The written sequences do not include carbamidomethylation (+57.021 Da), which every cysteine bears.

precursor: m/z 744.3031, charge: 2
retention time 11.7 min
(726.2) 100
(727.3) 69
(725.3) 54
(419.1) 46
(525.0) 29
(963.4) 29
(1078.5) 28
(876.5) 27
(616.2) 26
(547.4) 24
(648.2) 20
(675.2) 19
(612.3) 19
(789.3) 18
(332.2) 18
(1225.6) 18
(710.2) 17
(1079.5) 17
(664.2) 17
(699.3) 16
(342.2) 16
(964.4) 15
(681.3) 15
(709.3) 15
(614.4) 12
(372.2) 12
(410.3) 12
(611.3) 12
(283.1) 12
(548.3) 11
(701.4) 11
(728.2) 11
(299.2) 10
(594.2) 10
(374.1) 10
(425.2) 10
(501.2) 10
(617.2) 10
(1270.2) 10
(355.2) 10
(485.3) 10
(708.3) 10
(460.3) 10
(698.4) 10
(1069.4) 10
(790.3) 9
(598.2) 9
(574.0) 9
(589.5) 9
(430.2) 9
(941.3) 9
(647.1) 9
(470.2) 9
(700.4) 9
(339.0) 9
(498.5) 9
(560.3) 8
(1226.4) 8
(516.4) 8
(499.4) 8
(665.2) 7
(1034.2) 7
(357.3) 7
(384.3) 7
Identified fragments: 332.2 is y3, 410.3 is b3, 419.1 is y4, 525.0 is b4, 547.4 is y5, 548.3 is y5 13C, 594.2 is b5-18, 612.3 is b5, 675.2 is y6, 681.3 is b6-18, 699.3 is b6, 700.4 is b6 13C, 789.3 is y7, 790.3 is y7 13C, 876.5 is y8, 941.3 is b8, 963.4 is y9, 964.4 is y9 13C, 1069.4 is b9, 1078.5 is y10, 1079.5 is y10 13C, 1225.6 is y11, 1226.4 is y11 13C
Top hit: MMM[+15.9949]DSSNQQSNAK
Estimated confidence: more likely than not
Not ruled out: M[+15.9949]MMDSSNQQSNAK [less likely]; MM[+15.9949]MDSSNQQSNAK [less likely]
Measured neutral mass: 1486.592 Da

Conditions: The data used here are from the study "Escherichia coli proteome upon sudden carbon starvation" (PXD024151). Sample: Escherichia coli. Recorded for this sample: material: cells. Proteins were digested with trypsin. The instrument was LTQ Orbitrap Elite, and the fragmentation method was CID. Expect fragment mass errors of up to 0.5 m/z.